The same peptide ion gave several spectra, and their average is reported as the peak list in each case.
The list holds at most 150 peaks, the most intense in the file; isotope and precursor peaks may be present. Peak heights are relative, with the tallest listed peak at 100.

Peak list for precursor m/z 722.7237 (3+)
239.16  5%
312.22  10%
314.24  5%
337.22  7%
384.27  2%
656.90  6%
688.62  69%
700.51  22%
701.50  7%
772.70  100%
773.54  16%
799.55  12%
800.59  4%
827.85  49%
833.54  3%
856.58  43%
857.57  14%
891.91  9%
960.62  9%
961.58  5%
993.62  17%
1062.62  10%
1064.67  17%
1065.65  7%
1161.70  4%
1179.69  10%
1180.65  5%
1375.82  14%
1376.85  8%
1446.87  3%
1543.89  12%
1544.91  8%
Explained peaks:
y6: 700.51
y7 +V: 799.55
y8 +G: 856.58
y9 +H: 993.62
y10 +A: 1064.67
y11 +D: 1179.69
y13 +PV: 1375.82
y13 2+: 688.62
y14 +A: 1446.87
y15 +P: 1543.89
y15 2+: 772.70
y19 3+: 656.90
b6 2+: 312.22
y11-H2O: 1161.70
y17-H2O 2+ or y17-NH3 2+: 891.91
y6 iso1: 701.50
y7 iso1: 800.59
y8 iso1: 857.57
y10 iso1: 1065.65
y11 iso1: 1180.65
y13 iso1: 1376.85
y15 iso1: 1544.91
Proposed peptide: VVAPQQPAPVDAHGVGAFHIR
How sure: strong
Mods: none
Share of listed intensity explained: 78%
Order not shown by the fragments: A3-Q6, P9-V10, G16-R21

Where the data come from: The specimen is from Zea mays. Acquired with HCD fragmentation. Fragments were measured at unit resolution, so match them within 0.5 m/z.